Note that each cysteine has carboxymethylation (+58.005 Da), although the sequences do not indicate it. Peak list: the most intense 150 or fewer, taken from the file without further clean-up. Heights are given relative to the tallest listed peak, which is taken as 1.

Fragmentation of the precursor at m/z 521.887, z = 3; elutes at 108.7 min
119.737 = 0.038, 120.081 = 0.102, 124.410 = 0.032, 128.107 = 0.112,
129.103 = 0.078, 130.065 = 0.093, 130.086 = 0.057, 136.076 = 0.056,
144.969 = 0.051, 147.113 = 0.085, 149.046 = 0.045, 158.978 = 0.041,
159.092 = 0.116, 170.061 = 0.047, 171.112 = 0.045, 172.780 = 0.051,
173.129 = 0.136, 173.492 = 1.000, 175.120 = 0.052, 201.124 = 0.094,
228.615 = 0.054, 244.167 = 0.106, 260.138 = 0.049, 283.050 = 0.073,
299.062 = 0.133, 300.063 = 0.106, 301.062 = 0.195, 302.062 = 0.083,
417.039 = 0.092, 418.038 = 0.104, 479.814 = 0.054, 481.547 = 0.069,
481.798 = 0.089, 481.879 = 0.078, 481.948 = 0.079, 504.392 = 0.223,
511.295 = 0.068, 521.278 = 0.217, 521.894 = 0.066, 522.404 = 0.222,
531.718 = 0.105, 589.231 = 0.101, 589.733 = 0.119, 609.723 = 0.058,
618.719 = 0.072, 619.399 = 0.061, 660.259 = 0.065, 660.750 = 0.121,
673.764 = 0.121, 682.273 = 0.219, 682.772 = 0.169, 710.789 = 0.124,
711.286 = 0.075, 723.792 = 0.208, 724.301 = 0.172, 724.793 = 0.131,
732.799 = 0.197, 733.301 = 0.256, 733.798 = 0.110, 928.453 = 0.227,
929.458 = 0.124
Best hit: VTWDSTFCAVNPK plus a calcium ion in place of two protons (+37.947 Da), site not determined
Est. probability: 0.40
Neutral mass: 1562.639 Da
Identified fragments: immonium F 120.081 | y1-H2O 129.103 | y1-NH3 130.086 | y1 147.113 | immonium W 159.092 | a2 173.129 | b2 201.124 | y2 244.167 | y10++ 589.231 | y10++ isotope 589.733 | y11-NH3++ 673.764 | y11++ 682.273 | y11++ isotope 682.772 | y12-H2O++ 723.792 | y12++ 732.799 | y12++ isotope 733.301 | y12++ 2nd isotope 733.798

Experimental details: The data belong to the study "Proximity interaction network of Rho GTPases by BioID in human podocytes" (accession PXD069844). Organism: Homo sapiens. The sample: material: immortalized podocytes, streptavidin pulldown; treatment: BioID bait Rac1; genotype: wild type. The peptides result from digestion with trypsin. The data come from Orbitrap Fusion.